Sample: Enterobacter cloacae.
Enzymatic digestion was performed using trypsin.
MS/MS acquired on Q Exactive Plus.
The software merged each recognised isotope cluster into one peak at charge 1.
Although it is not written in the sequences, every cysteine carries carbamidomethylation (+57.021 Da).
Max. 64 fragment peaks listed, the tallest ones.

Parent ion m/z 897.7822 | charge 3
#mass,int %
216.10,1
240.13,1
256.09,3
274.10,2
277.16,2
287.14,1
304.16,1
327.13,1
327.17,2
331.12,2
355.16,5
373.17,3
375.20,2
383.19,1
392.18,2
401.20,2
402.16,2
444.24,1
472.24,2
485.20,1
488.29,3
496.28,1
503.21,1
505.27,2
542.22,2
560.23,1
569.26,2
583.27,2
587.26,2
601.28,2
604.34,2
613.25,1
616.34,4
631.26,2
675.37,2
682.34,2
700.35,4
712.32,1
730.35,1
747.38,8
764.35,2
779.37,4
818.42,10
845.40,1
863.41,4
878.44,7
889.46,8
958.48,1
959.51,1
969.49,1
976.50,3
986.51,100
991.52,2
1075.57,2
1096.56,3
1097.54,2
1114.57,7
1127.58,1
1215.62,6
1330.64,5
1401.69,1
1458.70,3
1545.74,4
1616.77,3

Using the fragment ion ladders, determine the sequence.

For the precursor at m/z 897.7822 in charge state 3+, the neutral mass is 2690.325 Da.

y ladder, starting at 19.018 for water plus a proton, read from the C-terminus:
y2 304.16: +285.14 = a gap (could be E + R, or V + W, in either order)
y3 375.20: +71.04 = A
y4 488.29: +113.09 = L/I
y5 616.34: +128.05 = Q
y6 747.38: +131.04 = M
y7 818.42: +71.04 = A
y8 889.46: +71.04 = A
y9 986.51: +97.05 = P
y10 1114.57: +128.06 = Q
y11 1215.62: +101.05 = T
y12 1330.64: +115.02 = D
y13 1401.69: +71.05 = A
y14 1458.70: +57.01 = G
y15 1545.74: +87.04 = S
y16 1616.77: +71.03 = A
MH+ minus the last y ion: 1074.56 = an unassigned stretch

b series, N-terminal end first, starting from the mass of a proton (1.007):
b? 274.10: +273.09 = a gap (could be S + W, in either order)
b? 373.17: +99.07 = V
b? 472.24: +99.07 = V
b? 587.26: +115.02 = D
b? 700.35: +113.09 = L/I
b? 863.41: +163.06 = Y
b? 976.50: +113.09 = L/I
b? 1075.57: +99.07 = V

So far the sequence reads (273.09 Da)VVDLYLVASGADTQPAAMQLA(285.14 Da), with masses in place of the unread parts. Mass does not tell L from I, so L stands for either.

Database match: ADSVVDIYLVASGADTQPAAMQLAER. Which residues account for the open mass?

The gap of 273.09 is ADS, calculated 273.096.
The gap of 285.14 is ER, calculated 285.144.
Total: 2690.322 Da calculated, 2690.325 Da from the precursor.

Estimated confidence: very strong
Annotated peaks: 216.10 -> ASG internal | 240.13 -> PAA internal | 256.09 -> b3-H2O | 274.10 -> b3 | 277.16 -> IY internal | 287.14 -> y2-NH3 | 304.16 -> y2 | 327.17 -> TQP internal | 331.12 -> SGAD internal | 355.16 -> b4-H2O | 373.17 -> b4 | 375.20 -> y3 | 392.18 -> DIY internal | 401.20 -> y7-NH3 2+ | 444.24 -> a5 | 472.24 -> b5 | 488.29 -> y4 | 505.27 -> DIYL internal | 569.26 -> b6-H2O | 587.26 -> b6 | 616.34 -> y5 | 682.34 -> b7-H2O | 700.35 -> b7 | 747.38 -> y6 | 818.42 -> y7 | 863.41 -> b8 | 889.46 -> y8 | 958.48 -> b9-H2O | 969.49 -> y9-NH3 | 976.50 -> b9 | 986.51 -> y9 | 1075.57 -> b10 | 1096.56 -> y10-H2O | 1097.54 -> y10-NH3 | 1114.57 -> y10 | 1215.62 -> y11 | 1330.64 -> y12 | 1401.69 -> y13 | 1458.70 -> y14 | 1545.74 -> y15 | 1616.77 -> y16